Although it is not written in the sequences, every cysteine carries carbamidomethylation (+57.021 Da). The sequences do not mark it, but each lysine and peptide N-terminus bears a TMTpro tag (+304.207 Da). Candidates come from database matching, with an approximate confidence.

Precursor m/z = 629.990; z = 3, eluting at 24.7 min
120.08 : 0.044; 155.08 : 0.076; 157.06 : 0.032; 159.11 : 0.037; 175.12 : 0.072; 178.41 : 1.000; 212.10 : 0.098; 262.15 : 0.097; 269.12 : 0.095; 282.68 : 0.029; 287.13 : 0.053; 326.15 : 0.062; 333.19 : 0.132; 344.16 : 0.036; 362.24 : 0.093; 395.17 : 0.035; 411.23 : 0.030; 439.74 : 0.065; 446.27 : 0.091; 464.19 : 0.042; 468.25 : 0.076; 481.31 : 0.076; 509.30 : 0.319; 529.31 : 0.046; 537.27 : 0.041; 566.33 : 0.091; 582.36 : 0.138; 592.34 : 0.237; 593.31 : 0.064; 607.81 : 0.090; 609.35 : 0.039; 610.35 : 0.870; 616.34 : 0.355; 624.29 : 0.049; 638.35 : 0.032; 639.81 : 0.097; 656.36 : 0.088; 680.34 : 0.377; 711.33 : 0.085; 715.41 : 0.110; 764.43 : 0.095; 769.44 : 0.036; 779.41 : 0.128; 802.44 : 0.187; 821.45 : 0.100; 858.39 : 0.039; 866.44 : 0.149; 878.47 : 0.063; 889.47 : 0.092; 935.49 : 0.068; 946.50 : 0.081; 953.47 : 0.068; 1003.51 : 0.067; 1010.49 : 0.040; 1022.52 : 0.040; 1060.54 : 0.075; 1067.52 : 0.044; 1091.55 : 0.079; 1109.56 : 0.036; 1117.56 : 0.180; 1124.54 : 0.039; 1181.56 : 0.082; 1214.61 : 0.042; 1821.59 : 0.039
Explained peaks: 175.12 [y_1 +R] | 262.15 [y_2 +S] | 333.19 [y_3 +A] | 446.27 [y_4 +I] | 593.31 [y_5 +M(ox)] | 680.34 [y_6 +S] | 779.41 [y_7 +V] | 866.44 [y_8 +S] | 953.47 [y_9 +S] | 1010.49 [y_10 +G] | 1067.52 [y_11 +G] | 1124.54 [y_12 +G] | 1181.56 [y_13 +G] | 639.81 [y_14^2 +P] | 362.24 [b_1 +G] | 509.30 [b_2 +F] | 610.35 [b_3 +T] | 764.43 [b_5 +PG] | 821.45 [b_6 +G] | 878.47 [b_7 +G] | 935.49 [b_8 +G] | 1022.52 [b_9 +S] | 1109.56 [b_10 +S] | 529.31 [y_5-64] | 616.34 [y_6-64] | 715.41 [y_7-64] | 802.44 [y_8-64] | 889.47 [y_9-64] | 946.50 [y_10-64] | 1003.51 [y_11-64] | 1060.54 [y_12-64] | 1117.56 [y_13-64] | 1214.61 [y_14-64] | 607.81 [y_14-64^2] | 592.34 [b_3-18] | 1091.55 [b_10-18] | 481.31 [a_2] | 582.36 [a_3] | 155.08 [PG internal] | 212.10 [PGG internal] | 269.12 [PGGG internal] | 326.15 [PGGGG internal] | 120.08 [imm. F]
Potential peptides:
- GFTPGGGGSSVSM(ox)IASR - 99%
Modified residues: oxidation on M13; Molecular formula: C73[13C]7H131N21[15N]2O27S; Explained intensity: 73%; Backbone bonds with an ion: 16 of 16

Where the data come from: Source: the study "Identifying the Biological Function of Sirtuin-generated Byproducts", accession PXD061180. Organism: Homo sapiens. Protease: trypsin. MS2 spectra: HCD, acquired on Orbitrap Fusion Lumos.